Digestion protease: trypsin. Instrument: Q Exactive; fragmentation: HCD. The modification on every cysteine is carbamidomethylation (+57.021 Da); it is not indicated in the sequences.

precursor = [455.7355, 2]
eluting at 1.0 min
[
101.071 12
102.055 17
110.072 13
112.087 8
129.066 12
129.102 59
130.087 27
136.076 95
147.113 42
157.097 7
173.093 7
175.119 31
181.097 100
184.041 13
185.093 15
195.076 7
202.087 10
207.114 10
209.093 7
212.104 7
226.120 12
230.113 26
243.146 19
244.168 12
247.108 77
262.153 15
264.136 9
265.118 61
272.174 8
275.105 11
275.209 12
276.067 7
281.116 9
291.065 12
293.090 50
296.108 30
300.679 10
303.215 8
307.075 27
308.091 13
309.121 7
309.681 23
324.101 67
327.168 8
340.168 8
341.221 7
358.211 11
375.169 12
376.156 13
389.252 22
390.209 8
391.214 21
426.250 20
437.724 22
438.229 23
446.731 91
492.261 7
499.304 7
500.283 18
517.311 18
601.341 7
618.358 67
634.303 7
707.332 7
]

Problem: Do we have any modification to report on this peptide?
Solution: The answer is no.

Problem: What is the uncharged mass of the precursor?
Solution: By the relation M = (m/z − 1.00728) × 2, M is 909.456 Da.

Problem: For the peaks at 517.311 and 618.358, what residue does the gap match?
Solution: They sit 101.047 apart, and that matches threonine (T) (residue mass 101.048).

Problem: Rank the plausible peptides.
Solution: EYTQNKK
Confidence in the match: very high, 99%

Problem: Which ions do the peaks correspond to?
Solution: y1 = 147.113, y2 = 275.209, y3 = 389.252, y4 = 517.311, y5 = 618.358, y5(2+) = 309.681, y6(2+) = 391.214, y1-18 = 129.102, y1-17 = 130.087, y4-17 = 500.283, y5-18(2+) = 300.679, b2-18 = 275.105, b3-18 = 376.156, a1 = 102.055, a2 = 265.118, precursor-18(2+) = 446.731, imm Q = 101.071, imm Y = 136.076

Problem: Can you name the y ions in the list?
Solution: y1, y2, y3, y4, y5 and y6.

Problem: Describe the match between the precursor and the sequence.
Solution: Against the calculated m/z of 455.7351, the error is +0.9 ppm.

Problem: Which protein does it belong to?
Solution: Tumor necrosis factor alpha-induced protein 8 (TNFAIP8, O95379, Homo sapiens), residues 60 to 66 (not unique: other genes encoding it, 1).

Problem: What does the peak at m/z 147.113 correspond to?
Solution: Assignment for m/z 147.113: y1, i.e. the last residue (K), charge 1+.